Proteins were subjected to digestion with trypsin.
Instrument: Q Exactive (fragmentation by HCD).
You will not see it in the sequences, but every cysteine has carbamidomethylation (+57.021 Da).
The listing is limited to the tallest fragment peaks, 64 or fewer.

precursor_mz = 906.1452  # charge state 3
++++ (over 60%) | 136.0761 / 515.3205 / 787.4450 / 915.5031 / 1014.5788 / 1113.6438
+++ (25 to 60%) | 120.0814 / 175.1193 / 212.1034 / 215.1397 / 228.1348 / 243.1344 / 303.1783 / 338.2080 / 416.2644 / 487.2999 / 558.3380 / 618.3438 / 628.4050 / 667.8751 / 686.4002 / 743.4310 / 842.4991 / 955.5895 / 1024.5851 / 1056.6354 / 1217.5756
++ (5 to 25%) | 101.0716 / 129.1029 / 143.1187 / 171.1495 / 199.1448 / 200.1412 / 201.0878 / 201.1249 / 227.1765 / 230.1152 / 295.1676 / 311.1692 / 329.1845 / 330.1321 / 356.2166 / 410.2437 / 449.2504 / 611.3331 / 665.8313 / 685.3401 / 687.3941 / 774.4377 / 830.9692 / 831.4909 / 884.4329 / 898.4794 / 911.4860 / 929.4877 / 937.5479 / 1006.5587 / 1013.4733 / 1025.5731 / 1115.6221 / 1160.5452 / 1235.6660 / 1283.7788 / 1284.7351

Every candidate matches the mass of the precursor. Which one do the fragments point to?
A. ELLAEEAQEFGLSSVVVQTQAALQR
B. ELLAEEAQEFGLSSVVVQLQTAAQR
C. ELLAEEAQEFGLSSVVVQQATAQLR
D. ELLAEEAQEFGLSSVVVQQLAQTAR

Answer: A

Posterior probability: 99%
Matched peaks: 175.1193 (y1), 303.1783 (y2), 416.2644 (y3), 487.2999 (y4), 558.3380 (y5), 686.4002 (y6), 787.4450 (y7), 915.5031 (y8), 1014.5788 (y9), 1113.6438 (y10), 243.1344 (b2), 356.2166 (b3), 685.3401 (b6), 884.4329 (b8), 1013.4733 (b9), 1160.5452 (b10), 1217.5756 (b11), 898.4794 (y8-NH3), 449.2504 (y8-H2O++), 338.2080 (b3-H2O), 215.1397 (a2), 171.1495 (internal-VV-CO), 199.1448 (internal-VV), 200.1412 (internal-VQ-CO), 201.0878 (internal-AE), 201.1249 (internal-LS), 212.1034 (internal-QT-H2O), 227.1765 (internal-LL), 228.1348 (internal-VQ), 230.1152 (internal-QT), 329.1845 (internal-VQT), 330.1321 (internal-AEE), 101.0716 (imm Q), 120.0814 (imm F)
Looks chimeric with: IPIHLTVYSPNVVNLTLVDLPGLTK, 3+, precursor 906.19. Ions: 515.3205 (y5), 628.4050 (y6), 743.4310 (y7), 842.4991 (y8), 937.5479 (b8), 955.5895 (y9), 1024.5851 (b9), 1056.6354 (y10)